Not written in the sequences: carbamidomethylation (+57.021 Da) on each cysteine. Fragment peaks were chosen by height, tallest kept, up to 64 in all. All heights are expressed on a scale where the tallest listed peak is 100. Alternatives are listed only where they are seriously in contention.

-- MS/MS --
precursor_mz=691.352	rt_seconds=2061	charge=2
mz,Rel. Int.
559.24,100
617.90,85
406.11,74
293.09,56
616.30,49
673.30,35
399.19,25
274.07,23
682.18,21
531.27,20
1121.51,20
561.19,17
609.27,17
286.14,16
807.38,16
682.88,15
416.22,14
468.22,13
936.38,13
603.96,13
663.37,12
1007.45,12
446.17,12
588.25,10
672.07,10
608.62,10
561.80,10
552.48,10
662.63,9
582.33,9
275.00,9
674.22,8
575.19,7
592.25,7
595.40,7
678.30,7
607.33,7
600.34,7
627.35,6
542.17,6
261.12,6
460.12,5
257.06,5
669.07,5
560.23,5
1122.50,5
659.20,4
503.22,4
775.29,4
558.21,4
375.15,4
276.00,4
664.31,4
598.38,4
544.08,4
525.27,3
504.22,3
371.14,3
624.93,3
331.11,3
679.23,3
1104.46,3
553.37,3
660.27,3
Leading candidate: TALHLAAEEANLE - 99%
Modified residues: none; Chemical formula: C59H96N16O22; Calculated mass: 1380.6885 Da; Explained intensity: 29%; Backbone bonds with an ion: 8 of 12; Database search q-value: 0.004; Cleavage: one end was not made by the enzyme; Order not fixed by the main ion series: T1-L3, H4-A6
Identified fragments: y2 (261.12), b3 (286.14), y3 (375.15), y4 (446.17), y5-NH3 (558.21), b11++ (561.19), y5 (575.19), b6 (607.33), b12++ (617.90), b7 (678.30), b7 isotope (679.23), precursor-H2O++ (682.18), y7 (775.29), b8 (807.38), b9 (936.38), b10 (1007.45), b11-NH3 (1104.46), b11 (1121.51), b11 isotope (1122.50)

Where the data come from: Spectra were acquired by CID fragmentation; the instrument was Orbitrap Fusion ETD. Fragment m/z values are accurate only to about 0.5. These are synthetic peptides, not a digest.